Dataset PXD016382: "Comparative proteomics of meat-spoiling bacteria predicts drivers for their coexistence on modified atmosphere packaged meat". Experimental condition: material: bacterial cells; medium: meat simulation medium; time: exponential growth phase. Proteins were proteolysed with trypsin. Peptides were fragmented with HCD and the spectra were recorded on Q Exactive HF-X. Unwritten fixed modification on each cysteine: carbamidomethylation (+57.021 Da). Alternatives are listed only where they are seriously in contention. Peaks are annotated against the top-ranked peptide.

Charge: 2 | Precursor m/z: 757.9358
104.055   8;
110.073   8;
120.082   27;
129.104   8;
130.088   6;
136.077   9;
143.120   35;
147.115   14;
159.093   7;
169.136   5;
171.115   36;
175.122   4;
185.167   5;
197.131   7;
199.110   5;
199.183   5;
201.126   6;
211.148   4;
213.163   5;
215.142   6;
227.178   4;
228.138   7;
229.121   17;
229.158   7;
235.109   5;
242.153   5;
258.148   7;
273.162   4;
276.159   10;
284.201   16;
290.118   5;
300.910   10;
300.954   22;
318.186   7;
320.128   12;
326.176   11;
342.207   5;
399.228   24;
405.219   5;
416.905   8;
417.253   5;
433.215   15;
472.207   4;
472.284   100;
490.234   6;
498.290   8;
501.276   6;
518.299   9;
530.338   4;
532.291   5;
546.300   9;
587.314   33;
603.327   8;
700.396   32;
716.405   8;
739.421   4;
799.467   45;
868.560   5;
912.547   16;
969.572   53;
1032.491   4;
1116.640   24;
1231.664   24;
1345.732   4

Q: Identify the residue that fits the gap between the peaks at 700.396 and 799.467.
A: Spacing 99.071 -> valine (V), residue mass 99.068.

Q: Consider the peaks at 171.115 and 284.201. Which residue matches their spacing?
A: The spacing comes out at 113.086. That corresponds to leucine or isoleucine (L/I), residue mass 113.084.

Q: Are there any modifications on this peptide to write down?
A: No reportable modification.

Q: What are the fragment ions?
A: y1 = 147.115, y2 = 276.159, y4 = 472.284, y5 = 587.314, y6 = 700.396, y7 = 799.467, y8 = 912.547, y9 = 969.572, y10 = 1116.640, y11 = 1231.664, b2 = 171.115, b3 = 284.201, b4 = 399.228, b5 = 546.300, b6 = 603.327, b7 = 716.405, y1-H2O = 129.104, y1-NH3 = 130.088, y2-H2O = 258.148, a2 = 143.120, int. PV-CO = 169.136, int. LV-CO = 185.167, int. PV = 197.131, int. LL-CO = 199.183, int. LD-CO = 201.126, int. LV = 213.163, int. LL = 227.178, int. LD = 229.121, int. FGL = 318.186, int. DFG = 320.128, int. IDP = 326.176, int. LLD = 342.207, int. FGLV = 417.253, int. LDFG = 433.215, Imm-F = 120.082

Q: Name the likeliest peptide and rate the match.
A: GLLDFGLVIDPVEK - 99%

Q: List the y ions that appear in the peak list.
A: y1, y2, y4, y5, y6, y7, y8, y9, y10 and y11.

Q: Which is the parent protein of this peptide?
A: LysR family transcriptional regulator (RAK27_00590, A0AAW9JNH7, Carnobacterium maltaromaticum), residues 138 to 151.

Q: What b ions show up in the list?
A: b2, b3, b4, b5, b6 and b7.